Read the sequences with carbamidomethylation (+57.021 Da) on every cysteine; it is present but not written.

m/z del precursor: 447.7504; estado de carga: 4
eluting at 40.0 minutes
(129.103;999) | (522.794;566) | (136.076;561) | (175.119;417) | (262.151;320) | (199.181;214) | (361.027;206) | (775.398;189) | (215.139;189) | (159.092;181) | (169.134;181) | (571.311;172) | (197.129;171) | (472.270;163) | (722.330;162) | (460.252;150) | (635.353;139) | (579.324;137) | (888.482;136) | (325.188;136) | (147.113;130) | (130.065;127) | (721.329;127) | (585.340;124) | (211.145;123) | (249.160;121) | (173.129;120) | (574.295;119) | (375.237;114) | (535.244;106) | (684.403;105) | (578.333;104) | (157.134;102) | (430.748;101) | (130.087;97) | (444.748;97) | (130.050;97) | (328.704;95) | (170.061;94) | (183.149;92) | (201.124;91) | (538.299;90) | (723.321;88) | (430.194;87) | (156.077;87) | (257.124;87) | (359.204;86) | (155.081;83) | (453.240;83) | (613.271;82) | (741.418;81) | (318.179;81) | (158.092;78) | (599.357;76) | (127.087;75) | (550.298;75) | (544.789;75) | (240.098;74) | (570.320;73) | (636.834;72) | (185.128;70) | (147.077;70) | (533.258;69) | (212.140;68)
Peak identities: no ion series assigned
Ranking: no peptide assigned

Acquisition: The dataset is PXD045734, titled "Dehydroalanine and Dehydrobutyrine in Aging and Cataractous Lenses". The specimen is from Homo sapiens. Protein digestion was performed with trypsin. Precursors were fragmented using HCD; instrument: Q Exactive.